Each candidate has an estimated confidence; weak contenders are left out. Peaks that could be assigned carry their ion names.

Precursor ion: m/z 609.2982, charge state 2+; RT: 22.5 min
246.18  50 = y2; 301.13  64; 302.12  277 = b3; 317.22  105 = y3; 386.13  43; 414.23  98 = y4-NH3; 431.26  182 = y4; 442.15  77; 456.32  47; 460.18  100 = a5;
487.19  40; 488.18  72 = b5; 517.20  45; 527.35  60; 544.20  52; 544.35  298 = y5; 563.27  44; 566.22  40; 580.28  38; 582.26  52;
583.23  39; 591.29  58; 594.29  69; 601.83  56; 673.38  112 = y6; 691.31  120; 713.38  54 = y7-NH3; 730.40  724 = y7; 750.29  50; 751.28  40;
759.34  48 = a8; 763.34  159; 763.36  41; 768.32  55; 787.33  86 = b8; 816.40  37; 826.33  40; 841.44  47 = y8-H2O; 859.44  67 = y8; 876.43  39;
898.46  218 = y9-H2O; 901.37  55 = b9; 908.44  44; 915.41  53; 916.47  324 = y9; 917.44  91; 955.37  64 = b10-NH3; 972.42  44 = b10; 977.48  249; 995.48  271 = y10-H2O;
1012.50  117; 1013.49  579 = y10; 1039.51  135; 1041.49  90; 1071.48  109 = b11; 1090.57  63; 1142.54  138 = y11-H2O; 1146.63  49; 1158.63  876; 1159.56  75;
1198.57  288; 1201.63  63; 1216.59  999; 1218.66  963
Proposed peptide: GFN[-17.0265]GEGEINAVK
P(correct): 0.40
Also possible: other (0.60)
Precursor neutral mass: 1216.582 Da

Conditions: Source organism: Caulobacter vibrioides NA1000. Conditions of this sample: strain: NA1000; medium: PYE. The digest was prepared with trypsin. The measurements were made on timsTOF Pro.